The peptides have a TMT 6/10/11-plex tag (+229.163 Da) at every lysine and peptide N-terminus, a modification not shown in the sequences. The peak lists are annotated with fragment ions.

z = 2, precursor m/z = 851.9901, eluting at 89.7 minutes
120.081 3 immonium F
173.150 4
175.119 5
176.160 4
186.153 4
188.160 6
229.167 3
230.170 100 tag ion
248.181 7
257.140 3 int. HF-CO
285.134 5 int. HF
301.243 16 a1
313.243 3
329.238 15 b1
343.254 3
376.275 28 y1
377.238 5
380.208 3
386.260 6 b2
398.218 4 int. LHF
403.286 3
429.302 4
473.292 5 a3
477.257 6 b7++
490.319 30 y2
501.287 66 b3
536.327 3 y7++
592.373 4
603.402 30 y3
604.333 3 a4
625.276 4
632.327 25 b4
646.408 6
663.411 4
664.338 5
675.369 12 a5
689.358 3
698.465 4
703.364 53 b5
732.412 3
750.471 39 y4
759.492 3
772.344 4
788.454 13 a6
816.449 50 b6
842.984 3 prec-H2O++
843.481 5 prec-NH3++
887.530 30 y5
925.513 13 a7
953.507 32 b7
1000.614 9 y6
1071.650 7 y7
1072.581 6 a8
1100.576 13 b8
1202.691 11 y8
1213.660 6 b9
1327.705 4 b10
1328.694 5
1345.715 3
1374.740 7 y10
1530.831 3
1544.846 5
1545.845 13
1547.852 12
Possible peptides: {"VGDMALHFLNK": "secure, 99%"}
Mods: only the fixed ones | Monoisotopic mass: 1701.9642 Da | Matched intensity: 83% | Backbone bonds with an ion: 10 of 10 | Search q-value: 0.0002 | Organism: Drosophila melanogaster | Observed mass: 1701.966 Da | Stretches of unproven order: none

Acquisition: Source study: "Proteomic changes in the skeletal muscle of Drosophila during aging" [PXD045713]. The sample was sourced from Drosophila melanogaster. Experimental condition: run type: fraction series; strain: w1118; material: thorax (skeletal muscle), male; mixed conditions: age 1 week and 8 weeks; fraction: 11. Cleaved with trypsin. Spectra were recorded on Orbitrap Fusion using HCD fragmentation.